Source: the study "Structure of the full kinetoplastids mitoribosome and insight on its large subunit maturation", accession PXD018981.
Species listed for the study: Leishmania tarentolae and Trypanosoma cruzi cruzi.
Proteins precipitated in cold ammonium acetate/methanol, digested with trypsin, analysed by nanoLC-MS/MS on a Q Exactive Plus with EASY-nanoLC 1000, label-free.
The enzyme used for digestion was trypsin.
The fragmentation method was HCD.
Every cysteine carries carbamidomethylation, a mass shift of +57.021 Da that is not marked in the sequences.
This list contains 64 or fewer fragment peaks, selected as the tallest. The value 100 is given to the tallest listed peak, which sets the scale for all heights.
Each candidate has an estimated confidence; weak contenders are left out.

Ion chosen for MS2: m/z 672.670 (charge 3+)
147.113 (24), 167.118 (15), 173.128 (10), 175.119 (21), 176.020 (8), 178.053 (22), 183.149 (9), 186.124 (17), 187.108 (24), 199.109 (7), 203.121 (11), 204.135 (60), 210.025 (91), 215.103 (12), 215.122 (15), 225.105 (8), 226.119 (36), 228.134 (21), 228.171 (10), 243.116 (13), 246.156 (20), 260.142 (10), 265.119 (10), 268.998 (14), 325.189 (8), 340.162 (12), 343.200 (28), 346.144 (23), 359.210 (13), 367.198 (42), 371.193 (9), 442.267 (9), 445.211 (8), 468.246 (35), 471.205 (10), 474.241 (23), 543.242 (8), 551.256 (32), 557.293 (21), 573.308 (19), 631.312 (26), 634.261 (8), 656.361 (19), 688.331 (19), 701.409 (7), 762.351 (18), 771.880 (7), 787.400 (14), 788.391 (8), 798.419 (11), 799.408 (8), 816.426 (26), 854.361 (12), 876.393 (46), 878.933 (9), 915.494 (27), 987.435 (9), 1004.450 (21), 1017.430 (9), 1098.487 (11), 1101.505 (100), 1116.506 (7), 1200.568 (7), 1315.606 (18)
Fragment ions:
* 147.113 = y(1) +K
* 204.135 = y(2) +G
* 367.198 = y(3) +Y
* 468.246 = y(4) +T
* 631.312 = y(5) +Y
* 762.351 = y(6) +M
* 876.393 = y(7) +N
* 1004.450 = y(8) +Q
* 1101.505 = y(9) +P
* 551.256 = y(9)^2+
* 1200.568 = y(10) +V
* 1315.606 = y(11) +D
* 771.880 = y(13)^2+ +VK
* 878.933 = y(15)^2+ +VD
* 260.142 = b(2) +KM
* 359.210 = b(3) +V
* 474.241 = b(4) +D
* 573.308 = b(5) +V
* 701.409 = b(6) +K
* 816.426 = b(7) +D
* 915.494 = b(8) +V
* 186.124 = y(2)-18
* 187.108 = y(2)-17
* 987.435 = y(8)-17
* 243.116 = b(2)-17
* 798.419 = b(7)-18
* 799.408 = b(7)-17
* 215.103 = int VD
* 226.119 = int PQ
* 228.171 = int VK
* 265.119 = int YT
* 325.189 = int VPQ
* 340.162 = int PQN
* 343.200 = int DVK
* 346.144 = int MVD
* 442.267 = int VDVK
* 445.211 = int MVDV
* 471.205 = int PQNM
* 634.261 = int PQNMY
Sequence: KMVDVKDVPQNMYTYGK
Reliability: 0.99
Modified residues: none
Elemental formula: C89H142N22O27S2
Share of listed intensity explained: 67%
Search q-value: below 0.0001
Neutral mass: 2014.988 Da
Order not fixed by the main ion series: K1-M2